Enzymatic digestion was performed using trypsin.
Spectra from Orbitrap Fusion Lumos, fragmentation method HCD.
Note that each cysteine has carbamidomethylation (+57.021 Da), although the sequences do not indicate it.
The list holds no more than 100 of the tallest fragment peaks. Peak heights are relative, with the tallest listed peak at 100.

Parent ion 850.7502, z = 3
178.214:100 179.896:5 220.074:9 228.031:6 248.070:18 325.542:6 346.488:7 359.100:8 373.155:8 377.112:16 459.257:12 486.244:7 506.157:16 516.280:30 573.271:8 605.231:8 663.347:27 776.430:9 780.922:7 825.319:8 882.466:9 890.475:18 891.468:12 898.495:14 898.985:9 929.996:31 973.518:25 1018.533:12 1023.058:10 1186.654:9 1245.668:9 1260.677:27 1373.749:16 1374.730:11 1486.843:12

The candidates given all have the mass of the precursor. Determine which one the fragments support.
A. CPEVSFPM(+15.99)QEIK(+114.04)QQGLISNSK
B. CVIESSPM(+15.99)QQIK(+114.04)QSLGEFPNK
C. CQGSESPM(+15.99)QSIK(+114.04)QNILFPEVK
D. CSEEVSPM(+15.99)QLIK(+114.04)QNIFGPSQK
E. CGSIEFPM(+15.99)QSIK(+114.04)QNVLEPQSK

The answer is D.

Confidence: near certain
Interpreted peaks:
* 459.257 = y4
* 516.280 = y5
* 663.347 = y6
* 776.430 = y7
* 890.475 = y8
* 1018.533 = y9
* 1260.677 = y10
* 1373.749 = y11
* 1486.843 = y12
* 929.996 = y15(2+)
* 973.518 = y16(2+)
* 1023.058 = y17(2+)
* 248.070 = b2
* 377.112 = b3
* 506.157 = b4
* 605.231 = b5
* 359.100 = b3-H2O
* 220.074 = a2
* 373.155 = PM(+15.99)Q internal